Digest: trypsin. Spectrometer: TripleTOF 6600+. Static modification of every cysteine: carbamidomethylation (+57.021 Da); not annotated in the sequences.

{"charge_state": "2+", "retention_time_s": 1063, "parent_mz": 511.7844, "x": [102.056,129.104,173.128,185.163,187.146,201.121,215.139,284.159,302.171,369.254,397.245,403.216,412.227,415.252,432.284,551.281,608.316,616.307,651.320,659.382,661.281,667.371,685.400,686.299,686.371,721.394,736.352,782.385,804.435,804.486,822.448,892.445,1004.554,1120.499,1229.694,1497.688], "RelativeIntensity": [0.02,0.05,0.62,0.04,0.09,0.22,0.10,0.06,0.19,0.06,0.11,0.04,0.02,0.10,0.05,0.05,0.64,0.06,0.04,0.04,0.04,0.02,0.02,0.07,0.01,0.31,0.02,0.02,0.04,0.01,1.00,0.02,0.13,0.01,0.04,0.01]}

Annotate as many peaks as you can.
608.316 = y5; 721.394 = y6 +L; 822.448 = y7 +T; 201.121 = b2 +SI; 302.171 = b3 +T; 415.252 = b4 +L; 685.400 = b7 +GNV; 804.435 = y7-H2O; 403.216 = y7-NH3++; 284.159 = b3-H2O; 397.245 = b4-H2O; 667.371 = b7-H2O; 173.128 = a2; 215.139 = int IT

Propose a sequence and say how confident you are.
SITLGNVYR, almost certain

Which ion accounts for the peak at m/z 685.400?
That peak, m/z 685.400, is b7: the first 7 residues (SITLGNV), charge 1+.